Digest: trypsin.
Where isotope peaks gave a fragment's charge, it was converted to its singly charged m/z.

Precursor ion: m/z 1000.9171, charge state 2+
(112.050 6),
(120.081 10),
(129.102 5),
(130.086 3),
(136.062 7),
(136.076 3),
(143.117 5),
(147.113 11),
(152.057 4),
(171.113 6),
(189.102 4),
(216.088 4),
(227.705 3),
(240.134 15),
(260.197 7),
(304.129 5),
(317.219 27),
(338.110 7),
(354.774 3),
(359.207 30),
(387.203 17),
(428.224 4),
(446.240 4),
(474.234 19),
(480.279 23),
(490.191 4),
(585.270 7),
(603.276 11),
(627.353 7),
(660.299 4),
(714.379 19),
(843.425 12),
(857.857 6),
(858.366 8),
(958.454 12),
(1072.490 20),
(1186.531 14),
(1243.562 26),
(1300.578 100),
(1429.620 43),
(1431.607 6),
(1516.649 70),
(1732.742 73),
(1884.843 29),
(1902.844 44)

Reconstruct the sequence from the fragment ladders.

Since the precursor at m/z 1000.9171 has charge 2+, its neutral mass is 1999.820 Da.

y-ion ladder, read starting at the C-terminus, from H2O plus a proton (19.018):
y1 147.113: +128.095 = K
y2 260.197: +113.084 = L/I
y3 317.219: +57.022 = G
y4 480.279: +163.060 = Y
y5 627.353: +147.074 = F
y6 714.379: +87.026 = S
y7 843.425: +129.046 = E
y8 958.454: +115.029 = D
y9 1072.490: +114.036 = N
y10 1186.531: +114.041 = N
y11 1243.562: +57.031 = G
y12 1300.578: +57.016 = G
y13 1429.620: +129.042 = E
y14 1516.649: +87.029 = S
Taking the last y ion from MH+ leaves 484.18 = unidentified residues

b series, N-terminal end first, starting from the mass of a proton (1.007):
b2 171.113: +170.106 = a mass that would fit A + V, or G + L/I
b3 338.110: +166.997 = S(+79.97)

Given the precursor mass, the b ion at 338.110 and the y ion at 1516.649 break bonds that are 147.08 apart: F

The steps fix (170.106 Da)S[+79.9663]FSEGGNNDESFYGLK, where a mass stands for residues that they leave open. Mass does not tell L from I, so L stands for either.

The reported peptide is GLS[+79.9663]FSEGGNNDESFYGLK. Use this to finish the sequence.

Gap 170.106 -> GL (170.106)
Peptide mass: 1999.820 Da (calculated).

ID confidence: 0.99
Fragment matches: y1+ at 147.113, y2+ at 260.197, y3+ at 317.219, y4+ at 480.279, y5+ at 627.353, y6+ at 714.379, y7+ at 843.425, y8+ at 958.454, y9+ at 1072.490, y10+ at 1186.531, y11+ at 1243.562, y12+ at 1300.578, y13+ at 1429.620, y14+ at 1516.649, b2+ at 171.113, b3+ at 338.110, y1-H2O+ at 129.102, y1-NH3+ at 130.086, y16-H3PO4+ at 1732.742, b3-H3PO4+ at 240.134, b4-H3PO4+ at 387.203, b5-H3PO4+ at 474.234, b6-H3PO4+ at 603.276, b7-H3PO4+ at 660.299, a2+ at 143.117, immonium F at 120.081, immonium Y at 136.076